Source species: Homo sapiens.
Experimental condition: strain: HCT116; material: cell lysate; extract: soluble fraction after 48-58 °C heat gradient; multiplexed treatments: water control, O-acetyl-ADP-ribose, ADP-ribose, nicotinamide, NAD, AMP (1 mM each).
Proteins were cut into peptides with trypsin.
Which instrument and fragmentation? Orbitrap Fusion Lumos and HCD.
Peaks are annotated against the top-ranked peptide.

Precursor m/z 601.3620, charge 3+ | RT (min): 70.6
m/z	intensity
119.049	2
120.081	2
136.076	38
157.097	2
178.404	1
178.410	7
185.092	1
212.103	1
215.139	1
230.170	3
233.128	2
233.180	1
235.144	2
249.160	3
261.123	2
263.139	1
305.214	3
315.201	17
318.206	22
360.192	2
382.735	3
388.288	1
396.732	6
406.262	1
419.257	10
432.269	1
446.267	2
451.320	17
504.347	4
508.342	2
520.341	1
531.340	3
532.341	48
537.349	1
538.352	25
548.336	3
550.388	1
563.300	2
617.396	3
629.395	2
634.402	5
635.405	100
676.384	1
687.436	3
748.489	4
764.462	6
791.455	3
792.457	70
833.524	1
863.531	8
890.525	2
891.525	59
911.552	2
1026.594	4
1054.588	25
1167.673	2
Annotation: y1 at 451.320, y2 at 538.352, y3 at 635.405, y3^2 at 318.206, y4 at 748.489, y5 at 911.552, b1 at 419.257, b2 at 532.341, b3 at 629.395, b4 at 792.457, b5 at 891.525, b6 at 1054.588, b7 at 1167.673, y2-H2O at 520.341, y3-H2O at 617.396, a2 at 504.347, a4 at 764.462, a5 at 863.531, a6 at 1026.594, internal-PS-CO at 157.097, internal-PS at 185.092, internal-PY-CO at 233.128, internal-YV-CO at 235.144, internal-PY at 261.123, internal-YV at 263.139, internal-PYV at 360.192, immonium Y at 136.076, intact tag at 305.214
Proposed sequence: (+304.21)-NLPYVYIPSK(+304.21) (confidence 99%)
Chemical formula: C74[13C]14H138N14[15N]4O21; Calculated monoisotopic mass: 1801.0635 Da; Matched intensity: 85%; Bonds covered: 9 of 9; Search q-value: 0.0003; Protein match: H/ACA ribonucleoprotein complex subunit 2 (NHP2, Q9NX24); Protein positions: 102-111; Taxon: Homo sapiens; Measured neutral mass: 1801.064 Da